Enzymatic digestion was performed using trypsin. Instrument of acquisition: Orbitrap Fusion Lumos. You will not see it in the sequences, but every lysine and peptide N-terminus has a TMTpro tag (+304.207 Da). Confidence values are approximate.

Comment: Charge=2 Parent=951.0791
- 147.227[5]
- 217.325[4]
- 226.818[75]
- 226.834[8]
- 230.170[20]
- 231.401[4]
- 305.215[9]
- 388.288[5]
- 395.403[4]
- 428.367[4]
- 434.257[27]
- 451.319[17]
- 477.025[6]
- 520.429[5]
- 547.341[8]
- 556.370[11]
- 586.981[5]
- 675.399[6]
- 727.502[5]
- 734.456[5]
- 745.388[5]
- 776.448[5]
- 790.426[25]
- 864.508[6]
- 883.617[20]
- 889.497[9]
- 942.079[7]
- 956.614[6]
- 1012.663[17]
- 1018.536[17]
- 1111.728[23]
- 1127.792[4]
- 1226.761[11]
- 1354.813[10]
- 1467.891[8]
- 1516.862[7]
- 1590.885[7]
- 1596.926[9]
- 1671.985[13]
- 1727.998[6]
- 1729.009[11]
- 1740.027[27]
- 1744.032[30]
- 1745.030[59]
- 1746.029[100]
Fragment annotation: 305.215 cleaved tag | 434.257 b1 | 451.319 y1 | 547.341 b2 | 556.370 y4^2+ | 675.399 b3 | 734.456 y7^2+ | 776.448 internal DVEK | 790.426 b4 | 883.617 y2 | 889.497 b5 | 942.079 precursor-18^2+ | 1012.663 y3 | 1018.536 b6 | 1111.728 y4 | 1226.761 y5 | 1354.813 y6 | 1467.891 y7
Match: EIQDVEKK
Conf.: confident, 99%
Modifications: only the fixed ones
Calculated monoisotopic mass: 1900.1451 Da
Share of listed intensity explained: 35%
Bonds covered: 7 of 7
Observed mass: 1900.144 Da